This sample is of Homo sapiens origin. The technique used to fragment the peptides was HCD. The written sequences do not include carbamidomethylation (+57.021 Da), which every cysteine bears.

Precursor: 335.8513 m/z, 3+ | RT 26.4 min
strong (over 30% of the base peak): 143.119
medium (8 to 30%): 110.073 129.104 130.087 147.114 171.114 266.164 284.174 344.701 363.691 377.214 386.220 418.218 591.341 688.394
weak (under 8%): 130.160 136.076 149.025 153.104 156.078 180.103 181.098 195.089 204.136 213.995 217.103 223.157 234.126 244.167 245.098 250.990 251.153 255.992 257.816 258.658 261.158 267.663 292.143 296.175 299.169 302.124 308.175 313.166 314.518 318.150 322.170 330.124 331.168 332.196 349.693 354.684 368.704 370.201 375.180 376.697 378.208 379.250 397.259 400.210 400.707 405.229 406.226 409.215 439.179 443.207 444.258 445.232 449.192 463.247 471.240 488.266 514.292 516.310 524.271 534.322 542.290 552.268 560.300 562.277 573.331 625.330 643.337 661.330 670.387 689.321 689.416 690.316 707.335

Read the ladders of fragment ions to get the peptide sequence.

The precursor ion at m/z 335.8513 carries charge 3+, so its neutral mass is 1004.532 Da.

y ions: C-terminus first, starting mass water plus a proton (19.018):
y1 147.114: +128.096 = K
y2 284.174: +137.060 = H
y3 397.259: +113.085 = L/I
y4 534.322: +137.063 = H
y5 591.341: +57.019 = G
y6 688.394: +97.053 = P
MH+ exceeds the last y ion by 317.15, corresponding to a gap that this step does not resolve

b series, reading in from the N-terminus, initial value a proton (1.007):
b2 171.114: +170.107 = a gap (could be A + V, or G + L/I, in either order)
b3 318.150: +147.036 = M(+15.99)

Partial sequence: <170.107>M[Oxidation]PGHLHK. Each L may be isoleucine.

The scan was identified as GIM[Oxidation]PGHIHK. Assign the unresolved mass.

GI weighs 170.106, for the gap of 170.107.
Whole peptide: calculated 1004.523 Da, measured 1004.532.

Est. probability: 0.99
Ion assignments: 110.073: H immonium, 129.104: y1-H2O, 130.087: y1-NH3, 143.119: a2, 147.114: y1, 153.104: b2-H2O, 171.114: b2, 195.089: internal GH, 217.103: internal M[Oxidation]P-CO, 223.157: internal HI-CO, 245.098: internal M[Oxidation]P, 251.153: internal HI, 266.164: y2-H2O, 267.663: y4^2+, 284.174: y2, 292.143: internal PGH, 296.175: y5^2+, 308.175: internal GHI, 314.518: precursor-CH4SO^3+, 318.150: b3, 344.701: y6^2+, 379.250: y3-H2O, 386.220: y7-CH4SO^2+, 397.259: y3, 405.229: internal PGHI, 418.218: y7^2+, 439.179: internal M[Oxidation]PGH, 445.232: internal GHIH, 516.310: y4-H2O, 534.322: y4, 542.290: internal PGHIH, 591.341: y5, 688.394: y6